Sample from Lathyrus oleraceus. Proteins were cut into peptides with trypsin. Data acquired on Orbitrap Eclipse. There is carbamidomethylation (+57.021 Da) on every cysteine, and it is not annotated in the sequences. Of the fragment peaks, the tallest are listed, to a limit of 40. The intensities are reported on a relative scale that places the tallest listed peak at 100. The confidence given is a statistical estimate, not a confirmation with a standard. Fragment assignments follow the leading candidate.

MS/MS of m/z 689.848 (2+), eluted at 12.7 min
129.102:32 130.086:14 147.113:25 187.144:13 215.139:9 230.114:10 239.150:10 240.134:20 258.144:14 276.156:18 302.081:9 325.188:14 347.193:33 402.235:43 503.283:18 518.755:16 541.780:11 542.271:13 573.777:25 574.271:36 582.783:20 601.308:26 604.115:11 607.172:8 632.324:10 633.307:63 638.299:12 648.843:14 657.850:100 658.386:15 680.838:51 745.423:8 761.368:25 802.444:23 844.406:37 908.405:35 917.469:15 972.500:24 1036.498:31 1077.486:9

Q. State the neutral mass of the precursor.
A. The m/z less the proton mass (1.00728), all multiplied by 2, is 1377.681 Da.

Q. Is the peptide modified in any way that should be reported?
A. Yes, the following: oxidation on M5.

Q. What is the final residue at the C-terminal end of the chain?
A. It is lysine (K).

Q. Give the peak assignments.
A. 147.113 (y1); 276.156 (y2); 347.193 (y3); 503.283 (y5); 632.324 (y6); 761.368 (y7); 908.405 (y8); 1036.498 (y9); 518.755 (y9²⁺); 582.783 (y10²⁺); 633.307 (y11²⁺); 215.139 (b2); 129.102 (y1-H2O); 130.086 (y1-NH3); 258.144 (y2-H2O); 844.406 (y8-CH4SO); 972.500 (y9-CH4SO); 573.777 (y10-H2O²⁺); 574.271 (y10-NH3²⁺); 325.188 (b3-H2O); 601.308 (b5-NH3); 187.144 (a2); 657.850 (prec-CH4SO²⁺); 680.838 (prec-H2O²⁺); 230.114 (int TQ)

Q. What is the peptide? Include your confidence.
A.
1) ITQKM(ox)EEGVAEK [99%]

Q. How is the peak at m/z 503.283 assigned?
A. The annotation at m/z 503.283 is y5, which stands for the last 5 residues (GVAEK), charge 1+.

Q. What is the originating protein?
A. Protein vte6 (KIW84_056537, A0A9D4WYK1, Pisum sativum), residues 139 to 150.